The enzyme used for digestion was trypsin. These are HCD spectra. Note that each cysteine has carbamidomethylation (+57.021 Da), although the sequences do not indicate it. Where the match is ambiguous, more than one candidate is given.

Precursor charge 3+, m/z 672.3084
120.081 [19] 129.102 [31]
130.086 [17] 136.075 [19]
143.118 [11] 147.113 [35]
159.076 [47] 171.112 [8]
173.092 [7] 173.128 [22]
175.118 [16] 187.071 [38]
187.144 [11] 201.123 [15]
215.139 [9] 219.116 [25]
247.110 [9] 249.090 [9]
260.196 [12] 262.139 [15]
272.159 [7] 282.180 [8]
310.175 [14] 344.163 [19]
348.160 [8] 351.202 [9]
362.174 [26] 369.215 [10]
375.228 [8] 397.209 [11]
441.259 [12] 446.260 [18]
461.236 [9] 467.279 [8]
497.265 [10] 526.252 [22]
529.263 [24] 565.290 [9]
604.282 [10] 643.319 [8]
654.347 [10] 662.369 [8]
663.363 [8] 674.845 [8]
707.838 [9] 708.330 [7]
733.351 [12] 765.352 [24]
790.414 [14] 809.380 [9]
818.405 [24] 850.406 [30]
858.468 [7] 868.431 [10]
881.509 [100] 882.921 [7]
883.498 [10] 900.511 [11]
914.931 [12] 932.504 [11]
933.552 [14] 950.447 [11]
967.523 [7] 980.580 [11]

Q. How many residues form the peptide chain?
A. 17 residues long.

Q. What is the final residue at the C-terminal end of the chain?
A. Arginine (R).

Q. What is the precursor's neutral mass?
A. 2013.903 Da, from (m/z − 1.00728) × 3.

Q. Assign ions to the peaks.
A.
175.12: y1 +R
529.26: y8^2+
643.32: y10^2+ +ID
707.84: y11^2+ +E
765.35: y12^2+ +D
850.41: y14^2+ +GL
914.93: y15^2+ +E
950.45: y16^2+ +A
187.07: b2 +DA
497.27: y8-CH4SO^2+
733.35: y12-CH4SO^2+
818.41: y14-CH4SO^2+
159.08: a2

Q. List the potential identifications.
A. DAEGLDEIDHAEM(ox)ELRR
Est. probability: 0.99

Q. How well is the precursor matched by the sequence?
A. Computed m/z 672.3093, giving -1.4 ppm error.

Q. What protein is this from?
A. Plasma membrane calcium-transporting ATPase 4 (ATP2B4, P23634), residues 1072 to 1088.

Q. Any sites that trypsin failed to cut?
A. 1 (after R16).

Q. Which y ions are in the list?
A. y1, y8, y10, y11, y12, y14, y15 and y16.